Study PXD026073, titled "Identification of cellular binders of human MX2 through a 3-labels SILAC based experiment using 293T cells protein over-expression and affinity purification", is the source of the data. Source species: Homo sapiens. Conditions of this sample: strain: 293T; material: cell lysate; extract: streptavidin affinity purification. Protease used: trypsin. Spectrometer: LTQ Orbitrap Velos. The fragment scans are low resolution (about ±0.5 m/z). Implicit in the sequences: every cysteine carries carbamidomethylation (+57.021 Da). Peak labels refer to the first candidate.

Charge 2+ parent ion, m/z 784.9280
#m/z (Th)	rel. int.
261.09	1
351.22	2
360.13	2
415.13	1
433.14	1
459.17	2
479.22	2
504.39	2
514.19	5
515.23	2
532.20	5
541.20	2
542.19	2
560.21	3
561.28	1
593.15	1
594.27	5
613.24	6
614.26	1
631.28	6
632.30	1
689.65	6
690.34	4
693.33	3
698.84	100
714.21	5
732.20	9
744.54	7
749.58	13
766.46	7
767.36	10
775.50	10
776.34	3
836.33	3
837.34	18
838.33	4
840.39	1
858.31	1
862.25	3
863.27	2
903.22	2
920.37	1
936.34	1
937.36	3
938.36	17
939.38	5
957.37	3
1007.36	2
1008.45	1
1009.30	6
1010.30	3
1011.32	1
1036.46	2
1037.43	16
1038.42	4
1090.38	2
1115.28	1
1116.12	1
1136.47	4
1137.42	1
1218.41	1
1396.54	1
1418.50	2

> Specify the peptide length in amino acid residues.
15 residues.

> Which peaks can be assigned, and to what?
479.22 → y4+
594.27 → y5+ +D
693.33 → y6+ +V
837.34 → y8+ +GS
938.36 → y9+ +T
1037.43 → y10+ +V
1136.47 → y11+ +V
698.84 → y13++ +PY
532.20 → b5+
631.28 → b6+ +V
732.20 → b7+ +T
1090.38 → b11+
514.19 → b5-H2O+
613.24 → b6-H2O+
714.21 → b7-H2O+
957.37 → b10-H2O+
775.50 → parent-H2O++
515.23 → b5-H2O+ 13C
614.26 → b6-H2O+ 13C
632.30 → b6+ 13C
838.33 → y8+ 13C
939.38 → y9+ 13C
1038.42 → y10+ 13C
1137.42 → y11+ 13C

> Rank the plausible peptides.
* TAPYVVTGSVDQTVK[Label:2H(4)] (confident, 99%)

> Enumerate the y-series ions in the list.
y4, y5, y6, y8, y9, y10, y11 and y13.

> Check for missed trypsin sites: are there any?
Zero.

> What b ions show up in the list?
b5, b6, b7 and b11.

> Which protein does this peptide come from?
Platelet-activating factor acetylhydrolase IB subunit beta (PAFAH1B1, P43034), residues 391 to 405.